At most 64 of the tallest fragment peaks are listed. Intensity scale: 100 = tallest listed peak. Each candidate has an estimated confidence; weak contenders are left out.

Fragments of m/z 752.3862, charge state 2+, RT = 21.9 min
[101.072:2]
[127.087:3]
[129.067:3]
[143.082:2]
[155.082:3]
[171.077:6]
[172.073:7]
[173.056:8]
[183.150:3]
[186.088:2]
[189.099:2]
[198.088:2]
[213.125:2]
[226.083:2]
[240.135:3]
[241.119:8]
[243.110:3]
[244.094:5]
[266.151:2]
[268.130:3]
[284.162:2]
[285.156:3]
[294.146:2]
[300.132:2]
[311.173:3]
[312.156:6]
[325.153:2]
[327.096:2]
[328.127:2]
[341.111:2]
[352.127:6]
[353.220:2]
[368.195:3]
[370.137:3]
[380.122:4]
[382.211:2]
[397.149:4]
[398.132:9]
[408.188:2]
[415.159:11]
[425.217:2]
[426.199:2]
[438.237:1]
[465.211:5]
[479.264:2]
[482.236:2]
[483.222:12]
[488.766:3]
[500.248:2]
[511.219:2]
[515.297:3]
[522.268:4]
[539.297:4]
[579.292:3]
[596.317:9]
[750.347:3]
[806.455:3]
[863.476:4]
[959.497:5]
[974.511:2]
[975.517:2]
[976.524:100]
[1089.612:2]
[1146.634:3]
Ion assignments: {"539.297": "y5", "596.317": "y6 +G", "806.455": "y8 +PI", "863.476": "y9 +G", "976.524": "y10 +P[Oxidation]", "488.766": "y10++", "1089.612": "y11 +I", "1146.634": "y12 +G", "173.056": "b2 +DG", "244.094": "b3 +A", "415.159": "b5 +NG", "425.217": "y4-NH3", "522.268": "y5-NH3", "579.292": "y6-NH3", "959.497": "y10-NH3", "226.083": "b3-H2O", "341.111": "b4-NH3", "397.149": "b5-H2O", "398.132": "b5-NH3", "511.219": "b6-NH3", "101.072": "internal GA-CO", "127.087": "internal GP-CO", "129.067": "internal GA", "143.082": "internal P[Oxidation]G-CO", "155.082": "internal GP", "171.077": "internal P[Oxidation]G", "172.073": "internal NG", "186.088": "internal AN", "243.110": "internal GAN", "268.130": "internal P[Oxidation]GP", "284.162": "internal GIP[Oxidation]", "285.156": "internal NGI", "300.132": "internal GANG", "325.153": "internal GPP[Oxidation]G", "438.237": "internal P[Oxidation]GPIG"}
Plausible peptides: {"DGANGIP[Oxidation]GPIGPP[Oxidation]GPR": "70%"}
Measured neutral mass: 1502.758 Da

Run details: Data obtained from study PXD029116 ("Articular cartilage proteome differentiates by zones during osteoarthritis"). Derived from Homo sapiens. The sample: material: articular cartilage; extract: superficial zone. The proteins underwent trypsin digestion. The mass spectrometer used for acquisition was Q Exactive.